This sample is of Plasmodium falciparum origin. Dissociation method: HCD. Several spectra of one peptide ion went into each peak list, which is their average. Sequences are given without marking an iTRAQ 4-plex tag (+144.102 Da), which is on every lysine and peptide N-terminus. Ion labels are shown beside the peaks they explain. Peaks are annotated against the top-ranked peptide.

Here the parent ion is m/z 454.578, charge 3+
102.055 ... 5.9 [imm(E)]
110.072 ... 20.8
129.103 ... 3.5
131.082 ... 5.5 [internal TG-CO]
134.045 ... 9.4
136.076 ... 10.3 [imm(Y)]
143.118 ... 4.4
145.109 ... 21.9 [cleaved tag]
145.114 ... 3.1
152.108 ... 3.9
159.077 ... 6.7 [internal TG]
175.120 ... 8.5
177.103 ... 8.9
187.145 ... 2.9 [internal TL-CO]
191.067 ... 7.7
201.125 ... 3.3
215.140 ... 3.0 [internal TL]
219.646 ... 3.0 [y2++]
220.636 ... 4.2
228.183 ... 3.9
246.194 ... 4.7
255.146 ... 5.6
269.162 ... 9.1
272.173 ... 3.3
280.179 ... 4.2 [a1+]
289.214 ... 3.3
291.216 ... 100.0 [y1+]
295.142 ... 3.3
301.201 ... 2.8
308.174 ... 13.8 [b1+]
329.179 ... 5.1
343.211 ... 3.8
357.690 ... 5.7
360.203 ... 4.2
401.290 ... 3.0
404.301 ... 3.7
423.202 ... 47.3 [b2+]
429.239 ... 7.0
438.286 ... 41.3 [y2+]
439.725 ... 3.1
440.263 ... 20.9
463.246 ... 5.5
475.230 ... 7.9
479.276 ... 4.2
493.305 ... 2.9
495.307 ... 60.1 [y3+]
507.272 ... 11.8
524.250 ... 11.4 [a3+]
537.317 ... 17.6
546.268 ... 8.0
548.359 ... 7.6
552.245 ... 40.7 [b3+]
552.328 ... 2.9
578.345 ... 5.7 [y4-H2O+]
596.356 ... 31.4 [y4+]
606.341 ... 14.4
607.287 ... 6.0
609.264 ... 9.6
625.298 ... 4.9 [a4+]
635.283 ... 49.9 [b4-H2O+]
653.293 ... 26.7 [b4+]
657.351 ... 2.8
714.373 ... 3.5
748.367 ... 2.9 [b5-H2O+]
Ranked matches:
1) YDETLTGFK | 99%
PTMs: only the fixed ones | Calculated monoisotopic mass: 1360.7118 Da | Intensity explained: 64% | Cleavages seen: 8 of 8